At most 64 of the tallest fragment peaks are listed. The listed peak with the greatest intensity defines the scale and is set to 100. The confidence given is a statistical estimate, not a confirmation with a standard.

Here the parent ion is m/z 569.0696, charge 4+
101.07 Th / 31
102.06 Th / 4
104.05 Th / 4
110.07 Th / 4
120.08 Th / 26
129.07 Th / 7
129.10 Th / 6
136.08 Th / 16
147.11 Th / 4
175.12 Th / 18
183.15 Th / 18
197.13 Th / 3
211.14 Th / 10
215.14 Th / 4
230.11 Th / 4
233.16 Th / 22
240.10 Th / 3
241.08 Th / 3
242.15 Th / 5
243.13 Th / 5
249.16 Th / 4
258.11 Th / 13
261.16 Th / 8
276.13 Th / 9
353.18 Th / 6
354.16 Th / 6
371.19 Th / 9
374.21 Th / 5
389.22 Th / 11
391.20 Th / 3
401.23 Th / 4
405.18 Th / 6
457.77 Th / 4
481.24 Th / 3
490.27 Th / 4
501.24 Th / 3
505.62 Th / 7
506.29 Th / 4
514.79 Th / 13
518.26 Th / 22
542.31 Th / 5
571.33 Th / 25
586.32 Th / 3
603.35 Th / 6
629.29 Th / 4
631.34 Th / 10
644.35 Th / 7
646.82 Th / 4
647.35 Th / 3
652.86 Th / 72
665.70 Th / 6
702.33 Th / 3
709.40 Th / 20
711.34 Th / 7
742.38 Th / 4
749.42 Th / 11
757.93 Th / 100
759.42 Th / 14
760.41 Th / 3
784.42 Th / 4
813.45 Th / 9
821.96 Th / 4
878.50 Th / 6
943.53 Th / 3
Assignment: LFQELQPLYLNLHAYVRR
Posterior probability: 99%
PTMs: none
Elemental formula: C107H165N29O26
Monoisotopic mass: 2272.2481 Da
Share of listed intensity explained: 85%
Bonds covered: 12 of 17
Protein match: Angiotensin-converting enzyme (ACE, P12821)
Protein's organism: Homo sapiens
Precursor neutral mass: 2272.249 Da
Order not shown by the fragments: L1-F2, H13-R17
Peak identities: 101.07 immonium Q, 102.06 immonium E, 110.07 immonium H, 120.08 immonium F, 136.08 immonium Y, 175.12 y1+, 183.15 PL-CO internal, 211.14 PL internal, 215.14 EL-CO internal, 230.11 QE-CO internal, 233.16 a2+, 240.10 QE-H2O internal, 242.15 LQ internal, 243.13 EL internal, 258.11 QE internal, 261.16 b2+, 276.13 FQ internal, 353.18 QEL-H2O internal, 371.19 QEL internal, 374.21 PLY internal, 389.22 b3+, 391.20 YLN internal, 401.23 y6++, 405.18 FQE internal, 457.77 y7++, 490.27 a4+, 501.24 b4-NH3+, 505.62 y12+++, 514.79 y8++, 518.26 b4+, 571.33 y9++, 603.35 a5+, 631.34 b5+, 644.35 y10-NH3++, 652.86 y10++, 709.40 y11++, 742.38 b6-NH3+, 749.42 y12-NH3++, 757.93 y12++, 784.42 y6-NH3+, 813.45 y13-NH3++, 821.96 y13++, 878.50 y14++

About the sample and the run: Sample from Homo sapiens. Sample details: material: ejaculated spermatozoa. Protease used: trypsin. Fragmentation technique: HCD.